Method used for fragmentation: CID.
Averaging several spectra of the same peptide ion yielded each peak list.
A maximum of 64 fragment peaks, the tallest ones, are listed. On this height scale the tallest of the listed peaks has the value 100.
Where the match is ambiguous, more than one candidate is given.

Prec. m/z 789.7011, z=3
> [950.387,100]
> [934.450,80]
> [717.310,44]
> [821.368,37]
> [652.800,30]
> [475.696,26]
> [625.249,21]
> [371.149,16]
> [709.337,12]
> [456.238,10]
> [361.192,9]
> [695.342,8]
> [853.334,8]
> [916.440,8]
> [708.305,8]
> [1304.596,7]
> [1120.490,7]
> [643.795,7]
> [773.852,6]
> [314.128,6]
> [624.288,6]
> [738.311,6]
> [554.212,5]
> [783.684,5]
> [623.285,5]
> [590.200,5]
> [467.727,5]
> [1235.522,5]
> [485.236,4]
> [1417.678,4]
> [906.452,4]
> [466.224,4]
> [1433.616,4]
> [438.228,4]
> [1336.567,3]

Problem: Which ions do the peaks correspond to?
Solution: 314.13: int PTD; 361.19: y2; 371.15: int PTDG; 467.73: b9²⁺; 475.70: y7²⁺; 554.21: b5; 590.20: int PDDFD; 623.29: y4; 624.29: b12²⁺; 625.25: b6; 643.80: b13-H2O²⁺; 652.80: b13²⁺; 708.31: y12-H2O²⁺; 709.34: b14²⁺; 717.31: y12²⁺; 738.31: y5; 773.85: y13²⁺; 783.68: prec-H2O³⁺; 821.37: b8; 853.33: y6; 906.45: a9; 916.44: b9-H2O; 934.45: b9; 950.39: y7; 1120.49: y9; 1235.52: y10; 1304.60: b13; 1336.57: y11; 1417.68: b14; 1433.62: y12

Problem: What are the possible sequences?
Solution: ESAHEAPVLPTDGLPDDFDWR
Confidence: secure
Competing matches: none

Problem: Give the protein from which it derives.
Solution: Cysteine proteinase 1 (CCP1, Q10716), residues 124 to 144.